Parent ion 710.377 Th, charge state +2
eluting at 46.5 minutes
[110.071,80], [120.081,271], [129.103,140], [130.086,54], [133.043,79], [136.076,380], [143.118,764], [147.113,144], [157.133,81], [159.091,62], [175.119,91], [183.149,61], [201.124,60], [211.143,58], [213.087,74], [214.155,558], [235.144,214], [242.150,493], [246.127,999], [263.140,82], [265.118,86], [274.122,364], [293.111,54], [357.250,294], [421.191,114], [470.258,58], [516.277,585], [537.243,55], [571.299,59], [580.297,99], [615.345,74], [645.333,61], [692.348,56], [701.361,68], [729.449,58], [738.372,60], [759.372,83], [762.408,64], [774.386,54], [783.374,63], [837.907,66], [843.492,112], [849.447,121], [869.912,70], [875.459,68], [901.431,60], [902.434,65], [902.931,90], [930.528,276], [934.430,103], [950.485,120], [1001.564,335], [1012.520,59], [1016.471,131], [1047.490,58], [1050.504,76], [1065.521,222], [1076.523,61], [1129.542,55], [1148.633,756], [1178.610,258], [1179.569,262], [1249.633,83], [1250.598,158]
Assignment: (+57.02)-LALDTSFVPNTGK
Probability correct: 80%
Runners-up: something else - 20%
Identified fragments:
imm(F) 120.081
y1-H2O 129.103
y1-NH3 130.086
a1 143.118
y1 147.113
a2 214.155
b2 242.150
b4 470.258
y5 516.277
b5 571.299
y6 615.345
p-H2O²⁺ 701.361
y7 762.408
y8 849.447
y9 950.485
y10-H2O 1047.490
y10 1065.521
y11 1178.610
y12 1249.633

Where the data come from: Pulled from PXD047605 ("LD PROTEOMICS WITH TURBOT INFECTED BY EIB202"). The sample under study is from Scophthalmus maximus. Conditions of this sample: material: liver lipid droplets; time: 48 hours post-injection; treatment: PBS injection (control). Proteins were proteolysed with trypsin. Which instrument and fragmentation? Q Exactive HF and HCD.